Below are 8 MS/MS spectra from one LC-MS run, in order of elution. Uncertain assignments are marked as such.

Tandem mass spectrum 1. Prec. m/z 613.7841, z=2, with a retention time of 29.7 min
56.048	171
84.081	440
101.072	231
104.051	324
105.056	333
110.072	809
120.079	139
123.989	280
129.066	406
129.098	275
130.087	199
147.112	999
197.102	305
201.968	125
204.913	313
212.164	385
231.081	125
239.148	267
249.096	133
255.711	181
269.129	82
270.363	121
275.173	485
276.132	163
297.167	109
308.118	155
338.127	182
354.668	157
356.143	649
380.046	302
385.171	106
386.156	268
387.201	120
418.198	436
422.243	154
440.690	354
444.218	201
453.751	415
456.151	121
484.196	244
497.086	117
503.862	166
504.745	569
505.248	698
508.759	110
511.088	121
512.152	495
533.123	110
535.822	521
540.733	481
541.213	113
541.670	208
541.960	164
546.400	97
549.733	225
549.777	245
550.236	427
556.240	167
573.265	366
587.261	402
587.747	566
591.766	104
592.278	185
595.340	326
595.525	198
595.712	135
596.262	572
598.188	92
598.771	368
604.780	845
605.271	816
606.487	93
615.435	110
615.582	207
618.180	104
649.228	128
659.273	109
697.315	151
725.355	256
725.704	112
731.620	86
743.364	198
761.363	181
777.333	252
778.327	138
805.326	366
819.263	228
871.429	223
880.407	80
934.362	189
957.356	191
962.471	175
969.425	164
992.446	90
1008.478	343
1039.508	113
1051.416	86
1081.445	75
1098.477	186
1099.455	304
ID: SMHQGIEFQK, carrying a sodium ion in place of a proton (+21.982 Da) at an undetermined site (90%)
Annotated peaks:
m/z 147.112: y1
m/z 604.780: precursor-H2O^2
m/z 605.271: precursor-NH3^2
m/z 110.072: immonium H
m/z 505.248: y8^2 isotope
m/z 356.143: b3
m/z 504.745: y8^2
m/z 275.173: y2
m/z 540.733: b9^2
m/z 84.081: immonium K-NH3
m/z 573.265: y4
m/z 805.326: b7
m/z 1008.478: y8
m/z 104.051: immonium M
m/z 725.355: y6-H2O
m/z 777.333: a7
m/z 484.196: b4
m/z 101.072: immonium Q
m/z 871.429: y7
m/z 130.087: y1-NH3
m/z 743.364: y6
m/z 338.127: b3-H2O
m/z 556.240: y4-NH3
m/z 422.243: y3
m/z 120.079: immonium F
m/z 541.213: b5

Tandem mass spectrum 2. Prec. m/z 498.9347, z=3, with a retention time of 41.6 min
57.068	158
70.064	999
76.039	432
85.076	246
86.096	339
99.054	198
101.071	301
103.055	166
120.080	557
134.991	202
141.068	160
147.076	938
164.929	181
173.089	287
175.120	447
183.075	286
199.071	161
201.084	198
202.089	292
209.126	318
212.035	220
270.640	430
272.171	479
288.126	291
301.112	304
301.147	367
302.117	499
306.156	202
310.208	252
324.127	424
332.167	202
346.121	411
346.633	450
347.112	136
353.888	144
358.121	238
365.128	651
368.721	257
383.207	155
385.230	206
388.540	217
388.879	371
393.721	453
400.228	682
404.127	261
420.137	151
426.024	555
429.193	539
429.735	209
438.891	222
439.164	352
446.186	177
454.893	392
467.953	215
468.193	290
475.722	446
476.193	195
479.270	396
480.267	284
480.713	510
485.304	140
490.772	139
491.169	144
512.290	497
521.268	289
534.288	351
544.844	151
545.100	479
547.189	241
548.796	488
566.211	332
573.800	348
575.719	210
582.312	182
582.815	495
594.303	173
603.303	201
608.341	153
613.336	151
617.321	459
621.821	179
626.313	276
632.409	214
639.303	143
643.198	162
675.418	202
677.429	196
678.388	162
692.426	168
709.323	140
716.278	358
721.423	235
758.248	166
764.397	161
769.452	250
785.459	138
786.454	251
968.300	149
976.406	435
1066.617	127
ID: (fo)-FRPAIRPNDQPR (60%); something else (40%)
Annotated peaks:
m/z 70.064: immonium P
m/z 400.228: y3
m/z 120.080: immonium F
m/z 272.171: y2
m/z 175.120: y1
m/z 573.800: y10-NH3^2
m/z 86.096: immonium L/I
m/z 101.071: immonium Q
m/z 769.452: b6
m/z 385.230: b6^2
m/z 332.167: b2
m/z 603.303: b10-H2O^2
m/z 582.312: y10^2
m/z 383.207: y3-NH3
m/z 613.336: b5
m/z 709.323: y6-NH3
m/z 490.772: b8^2

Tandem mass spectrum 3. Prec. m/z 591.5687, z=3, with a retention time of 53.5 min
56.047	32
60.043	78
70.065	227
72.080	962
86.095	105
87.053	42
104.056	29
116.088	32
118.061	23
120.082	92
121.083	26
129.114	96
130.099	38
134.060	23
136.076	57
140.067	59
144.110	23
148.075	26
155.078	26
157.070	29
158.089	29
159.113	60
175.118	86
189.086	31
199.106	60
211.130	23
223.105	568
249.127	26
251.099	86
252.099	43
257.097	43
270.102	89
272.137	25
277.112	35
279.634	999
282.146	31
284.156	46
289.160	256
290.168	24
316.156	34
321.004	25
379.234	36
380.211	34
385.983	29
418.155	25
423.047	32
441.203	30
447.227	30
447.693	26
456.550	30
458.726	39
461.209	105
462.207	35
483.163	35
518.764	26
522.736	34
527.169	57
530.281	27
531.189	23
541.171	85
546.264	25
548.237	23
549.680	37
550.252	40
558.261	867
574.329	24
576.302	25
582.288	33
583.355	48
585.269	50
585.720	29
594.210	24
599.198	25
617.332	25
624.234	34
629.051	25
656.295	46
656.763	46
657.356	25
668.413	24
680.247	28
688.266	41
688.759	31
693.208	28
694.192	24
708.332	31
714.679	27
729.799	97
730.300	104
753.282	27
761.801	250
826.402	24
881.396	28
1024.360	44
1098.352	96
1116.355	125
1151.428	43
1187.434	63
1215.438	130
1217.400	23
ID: SYFEM(ox)MDSSVPGDNR + a sodium ion in place of a proton (+21.982 Da) (site open) (55%); SYFEMM(ox)DSSVPGDNR and a sodium ion in place of a proton (+21.982 Da), position not fixed by the fragments (35%)
The doubt is over which residue is modified.
Annotated peaks (best match):
m/z 279.634: y5^2
m/z 72.080: immonium V
m/z 558.261: y5
m/z 223.105: a2
m/z 289.160: y2
m/z 761.801: y13^2
m/z 70.065: immonium P
m/z 1215.438: b10
m/z 1116.355: b9
m/z 461.209: y4
m/z 730.300: y13-CH4SO^2 isotope
m/z 729.799: y13-CH4SO^2
m/z 129.114: immonium R
m/z 1098.352: b9-H2O
m/z 120.082: immonium F
m/z 175.118: y1
m/z 251.099: b2
m/z 1187.434: a10
m/z 136.076: immonium Y
m/z 1151.428: b10-CH4SO
m/z 688.266: y12^2
m/z 753.282: y13-NH3^2
m/z 121.083: immonium F isotope
m/z 272.137: y2-NH3
m/z 531.189: b4-H2O

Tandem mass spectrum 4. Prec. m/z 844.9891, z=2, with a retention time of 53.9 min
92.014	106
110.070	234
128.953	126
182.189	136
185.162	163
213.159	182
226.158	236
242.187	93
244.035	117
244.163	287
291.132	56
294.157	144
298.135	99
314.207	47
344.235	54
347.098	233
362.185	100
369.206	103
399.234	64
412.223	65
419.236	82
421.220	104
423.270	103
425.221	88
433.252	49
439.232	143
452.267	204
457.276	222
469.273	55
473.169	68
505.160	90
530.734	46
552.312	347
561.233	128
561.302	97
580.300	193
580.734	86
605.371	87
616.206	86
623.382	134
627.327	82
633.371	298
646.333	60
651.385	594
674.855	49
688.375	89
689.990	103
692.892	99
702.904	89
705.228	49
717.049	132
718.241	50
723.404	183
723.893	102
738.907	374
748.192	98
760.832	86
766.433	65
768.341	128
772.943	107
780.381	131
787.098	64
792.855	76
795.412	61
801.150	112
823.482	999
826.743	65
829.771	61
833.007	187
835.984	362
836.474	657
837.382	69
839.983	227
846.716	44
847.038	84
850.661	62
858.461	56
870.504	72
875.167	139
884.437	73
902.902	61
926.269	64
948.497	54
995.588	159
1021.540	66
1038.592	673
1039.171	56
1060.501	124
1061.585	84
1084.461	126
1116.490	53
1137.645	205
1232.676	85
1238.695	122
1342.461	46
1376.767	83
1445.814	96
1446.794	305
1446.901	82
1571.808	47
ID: VITHTVPAELK(carb)NVPK (90%)
Mods: carbamylation on K11; Precursor mass error: +0.9 ppm; Bond coverage: 10 of 14
Annotated peaks:
m/z 1038.592: y9
m/z 836.474: precursor-NH3^2
m/z 651.385: b6
m/z 738.907: y13^2
m/z 835.984: precursor-H2O^2
m/z 552.312: b5
m/z 633.371: b6-H2O
m/z 244.163: y2
m/z 110.070: immonium H
m/z 457.276: y4
m/z 1137.645: y10
m/z 723.404: b13^2
m/z 213.159: b2
m/z 185.162: a2
m/z 623.382: a6
m/z 1238.695: y11
m/z 298.135: internal-PAE
m/z 1445.814: b13
m/z 688.375: y12^2
m/z 1232.676: b11
m/z 1061.585: b10
m/z 870.504: y7
m/z 399.234: internal-LK(carb)N
m/z 948.497: b9
m/z 433.252: b4-H2O
m/z 314.207: b3

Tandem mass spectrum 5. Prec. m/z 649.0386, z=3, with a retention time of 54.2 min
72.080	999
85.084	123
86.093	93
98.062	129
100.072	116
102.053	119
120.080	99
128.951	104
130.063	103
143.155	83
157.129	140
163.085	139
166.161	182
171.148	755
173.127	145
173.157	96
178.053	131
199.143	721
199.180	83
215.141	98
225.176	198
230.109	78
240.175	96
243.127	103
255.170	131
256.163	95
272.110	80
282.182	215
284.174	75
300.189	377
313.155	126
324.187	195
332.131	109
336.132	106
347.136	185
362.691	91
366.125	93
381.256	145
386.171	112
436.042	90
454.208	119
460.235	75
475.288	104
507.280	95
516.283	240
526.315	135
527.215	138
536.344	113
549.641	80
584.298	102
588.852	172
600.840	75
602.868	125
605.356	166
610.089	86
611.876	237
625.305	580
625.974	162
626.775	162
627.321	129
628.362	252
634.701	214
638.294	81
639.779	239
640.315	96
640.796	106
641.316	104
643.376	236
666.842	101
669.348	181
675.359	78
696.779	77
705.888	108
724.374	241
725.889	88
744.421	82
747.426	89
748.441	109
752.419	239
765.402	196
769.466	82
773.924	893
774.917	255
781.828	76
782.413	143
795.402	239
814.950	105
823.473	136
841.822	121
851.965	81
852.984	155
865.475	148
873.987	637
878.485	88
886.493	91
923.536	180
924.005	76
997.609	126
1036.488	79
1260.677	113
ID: VVTVPLRDVK(carb)AVPSHER (35%); something else (65%)
Annotated peaks:
m/z 72.080: immonium V
m/z 773.924: y13^2
m/z 171.148: a2
m/z 199.143: b2
m/z 873.987: y15^2
m/z 625.305: y5
m/z 300.189: b3
m/z 724.374: y6
m/z 795.402: y7
m/z 282.182: b3-H2O
m/z 765.402: y13-NH3^2
m/z 923.536: y16^2
m/z 865.475: y15-NH3^2
m/z 381.256: b4-H2O
m/z 823.473: y14^2
m/z 313.155: y5^2
m/z 814.950: y14-NH3^2
m/z 362.691: y6^2
m/z 744.421: b14-NH3^2

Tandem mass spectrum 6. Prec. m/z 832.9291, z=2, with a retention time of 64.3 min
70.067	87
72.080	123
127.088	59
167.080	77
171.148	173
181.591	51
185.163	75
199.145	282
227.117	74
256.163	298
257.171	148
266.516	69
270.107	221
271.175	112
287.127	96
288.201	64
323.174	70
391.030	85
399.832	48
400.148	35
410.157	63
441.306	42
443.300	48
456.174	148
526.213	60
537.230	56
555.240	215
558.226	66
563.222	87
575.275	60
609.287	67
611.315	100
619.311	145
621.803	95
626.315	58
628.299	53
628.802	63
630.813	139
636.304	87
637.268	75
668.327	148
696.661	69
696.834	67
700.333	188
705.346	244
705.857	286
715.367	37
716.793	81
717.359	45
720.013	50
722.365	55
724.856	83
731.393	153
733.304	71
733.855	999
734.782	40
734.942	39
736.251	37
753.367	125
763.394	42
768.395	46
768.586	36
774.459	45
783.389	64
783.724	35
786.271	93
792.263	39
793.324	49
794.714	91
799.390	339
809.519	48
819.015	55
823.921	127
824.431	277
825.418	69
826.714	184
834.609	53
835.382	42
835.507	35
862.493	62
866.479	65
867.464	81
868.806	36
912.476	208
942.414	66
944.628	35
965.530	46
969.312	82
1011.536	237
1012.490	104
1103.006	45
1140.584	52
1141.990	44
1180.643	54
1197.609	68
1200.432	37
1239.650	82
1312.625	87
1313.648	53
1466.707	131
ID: VVGPDGEVIVN(-nh3)GEEIR (70%); something else (30%)
Annotated peaks:
m/z 733.855: y14^2
m/z 799.390: y7
m/z 256.163: b3
m/z 199.145: b2
m/z 705.346: y13^2
m/z 1011.536: y9
m/z 270.107: internal-GPD
m/z 912.476: y8
m/z 700.333: y6
m/z 171.148: a2
m/z 1466.707: y14
m/z 823.921: precursor-H2O^2
m/z 753.367: b8
m/z 72.080: immonium V
m/z 271.175: y2-NH3
m/z 1312.625: y12
m/z 636.304: b7-H2O
m/z 70.067: immonium P
m/z 724.856: y14-H2O^2
m/z 1197.609: y11
m/z 696.834: y13-NH3^2
m/z 288.201: y2
m/z 783.389: y15^2
m/z 1140.584: y10
m/z 965.530: b10

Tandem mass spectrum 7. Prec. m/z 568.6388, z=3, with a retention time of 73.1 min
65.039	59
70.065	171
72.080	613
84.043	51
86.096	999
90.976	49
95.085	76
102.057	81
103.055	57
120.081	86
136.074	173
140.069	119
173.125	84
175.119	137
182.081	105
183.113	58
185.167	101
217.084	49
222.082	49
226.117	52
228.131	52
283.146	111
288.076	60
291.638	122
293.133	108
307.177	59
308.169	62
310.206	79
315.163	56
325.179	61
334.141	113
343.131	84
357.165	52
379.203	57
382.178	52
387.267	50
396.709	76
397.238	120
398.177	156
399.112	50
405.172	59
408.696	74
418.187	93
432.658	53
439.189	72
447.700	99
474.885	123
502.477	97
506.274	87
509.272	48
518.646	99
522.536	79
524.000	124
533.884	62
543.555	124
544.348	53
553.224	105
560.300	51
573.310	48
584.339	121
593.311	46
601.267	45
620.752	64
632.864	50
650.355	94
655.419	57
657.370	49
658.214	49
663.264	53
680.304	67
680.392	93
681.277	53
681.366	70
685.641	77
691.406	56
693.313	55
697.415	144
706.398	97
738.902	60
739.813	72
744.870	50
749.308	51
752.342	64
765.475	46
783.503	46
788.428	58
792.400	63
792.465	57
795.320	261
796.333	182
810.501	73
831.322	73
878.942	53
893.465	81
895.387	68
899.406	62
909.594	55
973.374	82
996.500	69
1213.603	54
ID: (carb)-LIEKGILVDGDEGFR (40%); LIEK(carb)GILVDGDEGFR (40%); something else (20%)
The doubt is over which residue is modified.
Annotated peaks (best match):
m/z 86.096: immonium L/I
m/z 72.080: immonium V
m/z 795.320: y7
m/z 697.415: b6
m/z 175.119: y1
m/z 584.339: b5
m/z 397.238: b7-NH3^2
m/z 334.141: internal-EGF
m/z 447.700: y8^2
m/z 680.392: b6-NH3
m/z 120.081: immonium F
m/z 810.501: b7
m/z 439.189: y8-NH3^2
m/z 680.304: y6
m/z 379.203: y3
m/z 315.163: internal-EKG
m/z 909.594: b8
m/z 663.264: y6-NH3
m/z 84.043: immonium E-H2O

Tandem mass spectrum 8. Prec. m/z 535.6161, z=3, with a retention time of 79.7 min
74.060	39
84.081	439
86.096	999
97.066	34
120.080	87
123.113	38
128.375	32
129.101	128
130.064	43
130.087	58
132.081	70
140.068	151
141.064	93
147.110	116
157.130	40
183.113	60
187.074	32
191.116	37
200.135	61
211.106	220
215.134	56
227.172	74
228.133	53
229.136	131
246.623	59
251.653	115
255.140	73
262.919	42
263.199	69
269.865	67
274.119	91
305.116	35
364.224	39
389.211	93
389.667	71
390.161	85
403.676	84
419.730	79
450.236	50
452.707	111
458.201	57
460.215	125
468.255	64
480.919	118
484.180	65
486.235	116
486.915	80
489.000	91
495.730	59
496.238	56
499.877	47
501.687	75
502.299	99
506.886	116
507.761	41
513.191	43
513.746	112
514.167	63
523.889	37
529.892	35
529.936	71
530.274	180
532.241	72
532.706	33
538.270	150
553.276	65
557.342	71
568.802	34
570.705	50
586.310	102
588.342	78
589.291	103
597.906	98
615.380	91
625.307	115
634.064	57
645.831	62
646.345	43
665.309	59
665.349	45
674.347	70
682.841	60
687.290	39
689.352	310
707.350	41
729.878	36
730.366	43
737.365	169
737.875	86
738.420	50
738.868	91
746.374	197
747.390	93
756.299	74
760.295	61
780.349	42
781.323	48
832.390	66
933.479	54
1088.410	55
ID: LNSLNPELAILGGQK with a calcium ion in place of two protons (+37.947 Da) (unlocalised) (90%)
Annotated peaks:
m/z 86.096: immonium L/I
m/z 84.081: immonium K-NH3
m/z 689.352: y13^2
m/z 211.106: b2-NH3
m/z 746.374: y14^2
m/z 737.365: y14-H2O^2
m/z 129.101: y1-H2O
m/z 147.110: y1
m/z 251.653: y5^2
m/z 589.291: y11^2
m/z 502.299: y5
m/z 389.211: y4
m/z 615.380: y6
m/z 737.875: y14-NH3^2
m/z 529.936: precursor-NH3^3
m/z 645.831: y12^2
m/z 200.135: a2
m/z 130.087: y1-NH3
m/z 228.133: b2
m/z 74.060: y1^2

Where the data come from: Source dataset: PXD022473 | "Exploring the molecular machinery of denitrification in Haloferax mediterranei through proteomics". The origin of the sample is Haloferax mediterranei ATCC 33500. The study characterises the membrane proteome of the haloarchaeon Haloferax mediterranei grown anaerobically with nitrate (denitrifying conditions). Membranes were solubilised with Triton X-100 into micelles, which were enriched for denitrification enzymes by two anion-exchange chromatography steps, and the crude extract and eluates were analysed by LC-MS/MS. Conditions of this sample: strain: R-4 (ATCC 33500); material: membrane fraction (detergent micelles); genotype: wild type; treatment: anaerobic with 50 mM nitrate (denitrifying); time: 6 days anaerobic incubation; medium: 20% salt water with 0.5% yeast extract; extract: Triton X-100 solubilised membrane proteins; method: reversed-phase peptide LC, positive ESI QTOF, Auto MS/MS. Digestion of the proteins employed trypsin. The data were collected using CID fragmentation.